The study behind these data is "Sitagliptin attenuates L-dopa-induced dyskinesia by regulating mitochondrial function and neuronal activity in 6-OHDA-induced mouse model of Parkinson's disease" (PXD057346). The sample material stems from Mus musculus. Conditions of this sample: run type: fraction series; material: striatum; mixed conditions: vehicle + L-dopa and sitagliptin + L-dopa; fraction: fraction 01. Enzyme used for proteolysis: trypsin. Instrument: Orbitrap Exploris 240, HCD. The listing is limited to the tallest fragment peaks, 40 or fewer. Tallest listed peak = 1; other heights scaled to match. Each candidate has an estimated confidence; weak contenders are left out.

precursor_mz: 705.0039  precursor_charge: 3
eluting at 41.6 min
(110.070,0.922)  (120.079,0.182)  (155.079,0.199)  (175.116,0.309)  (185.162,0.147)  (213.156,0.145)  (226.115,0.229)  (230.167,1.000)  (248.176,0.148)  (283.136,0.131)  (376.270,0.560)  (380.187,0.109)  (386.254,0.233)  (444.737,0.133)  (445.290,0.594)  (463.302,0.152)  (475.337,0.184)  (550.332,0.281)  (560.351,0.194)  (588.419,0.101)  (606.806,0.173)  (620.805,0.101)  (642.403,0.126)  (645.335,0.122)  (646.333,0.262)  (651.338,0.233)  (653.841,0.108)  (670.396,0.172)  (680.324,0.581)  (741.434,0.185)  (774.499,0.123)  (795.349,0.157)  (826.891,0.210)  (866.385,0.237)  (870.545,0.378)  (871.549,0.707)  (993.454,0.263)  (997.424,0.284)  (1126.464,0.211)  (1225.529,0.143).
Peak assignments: y1 +R 175.116, y6 680.324, y7 +D 795.349, y8 +A 866.385, y9 +M 997.424, y10 +E 1126.464, y11 +V 1225.529, b2 +SK[TMT6plex] 445.290, b5 +PGA 670.396, b6 +A 741.434, b7^2+ +M[Oxidation] 444.737, a5 642.403, int PGA 226.115, whole tag 230.167
Top candidate: SK[TMT6plex]PGAAM[Oxidation]VEMADGYAVDR
Assignment confidence: 99%
Chemical formula: C86[13C]4H146N23[15N]O30S2 | Intensity explained: 41% | Bond coverage: 10 of 17 | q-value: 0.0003 | Source protein: Heterogeneous nuclear ribonucleoprotein L (Hnrnpl, Q8R081) | Protein positions: 414-431 | Organism: Mus musculus | Precursor neutral mass: 2111.990 Da | Residues whose order the peaks leave open: S1-K2, P3-A5, G13-D17